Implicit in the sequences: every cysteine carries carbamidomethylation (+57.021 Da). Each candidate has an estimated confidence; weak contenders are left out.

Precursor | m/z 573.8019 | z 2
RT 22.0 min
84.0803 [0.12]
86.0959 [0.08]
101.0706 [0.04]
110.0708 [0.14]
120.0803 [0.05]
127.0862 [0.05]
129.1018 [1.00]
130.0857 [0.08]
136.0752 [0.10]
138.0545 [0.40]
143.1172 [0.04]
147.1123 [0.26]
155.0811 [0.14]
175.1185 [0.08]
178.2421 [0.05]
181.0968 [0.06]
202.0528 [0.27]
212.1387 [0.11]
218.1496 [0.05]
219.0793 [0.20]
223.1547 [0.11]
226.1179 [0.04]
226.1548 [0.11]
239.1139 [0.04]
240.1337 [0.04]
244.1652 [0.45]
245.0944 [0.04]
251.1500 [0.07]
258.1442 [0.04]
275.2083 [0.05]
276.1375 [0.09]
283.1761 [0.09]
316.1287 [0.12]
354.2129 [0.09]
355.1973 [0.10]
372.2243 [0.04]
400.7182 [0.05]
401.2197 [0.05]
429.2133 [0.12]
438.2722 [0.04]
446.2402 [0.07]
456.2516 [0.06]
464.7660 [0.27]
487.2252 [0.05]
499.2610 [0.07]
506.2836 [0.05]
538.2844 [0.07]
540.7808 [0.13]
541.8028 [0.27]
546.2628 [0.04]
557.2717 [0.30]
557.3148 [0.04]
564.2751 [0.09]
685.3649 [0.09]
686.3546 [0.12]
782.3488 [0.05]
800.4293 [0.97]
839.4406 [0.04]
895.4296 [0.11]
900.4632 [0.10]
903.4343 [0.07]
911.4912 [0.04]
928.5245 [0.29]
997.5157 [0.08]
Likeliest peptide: AM(ox)KPW(diox)IQPK - good, 85%
Mass error: -0.9 ppm; Cleavages seen: 6 of 8; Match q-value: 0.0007; Source protein: Alpha-S2-casein (CSN1S2, P02663); Residues: 204-212; Taxon: Bos taurus; Neutral mass: 1145.589 Da; Residues the ladder does not order: P4-I6
Assigned peaks: [(84.0803, "imm(K-NH3)"), (86.0959, "imm(L/I)"), (101.0706, "imm(Q)"), (129.1018, "y1-H2O"), (130.0857, "y1-NH3"), (147.1123, "y1"), (155.0811, "b2-CH4SO"), (219.0793, "b2"), (226.1548, "y2-H2O"), (244.1652, "y2"), (283.1761, "b3-CH4SO"), (354.2129, "y3-H2O"), (355.1973, "y3-NH3"), (372.2243, "y3"), (400.7182, "y6++"), (429.2133, "internal PW(diox)I"), (456.2516, "y7-NH3++"), (464.7660, "y7++"), (506.2836, "y8-CH4SO++"), (538.2844, "y8++"), (541.8028, "precursor-CH4SO++"), (557.2717, "internal PW(diox)IQ"), (686.3546, "y5-NH3"), (800.4293, "y6"), (839.4406, "b7-CH4SO"), (903.4343, "b7"), (911.4912, "y7-NH3"), (928.5245, "y7")]

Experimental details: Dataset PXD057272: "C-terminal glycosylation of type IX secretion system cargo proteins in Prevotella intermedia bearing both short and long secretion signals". The sample derives from Prevotella intermedia ATCC 25611 = DSM 20706. The study characterises C-terminal glycosylation and signal cleavage of type IX secretion system cargo proteins in Prevotella intermedia, which carry short or long C-terminal signal domains. Membrane and outer membrane vesicle fractions were partially deglycosylated, separated by SDS-PAGE into gel segments and analysed by LC-MS/MS; culture fluid proteins below 10 kDa were analysed to locate cleavage sites. Sample conditions: strain: ATCC 25611; medium: brain-heart infusion and tryptic soy broth with hemin, vitamin K and cysteine; time: 24 h growth. Digestion protease: trypsin. For these measurements the instrument was Orbitrap Fusion Lumos.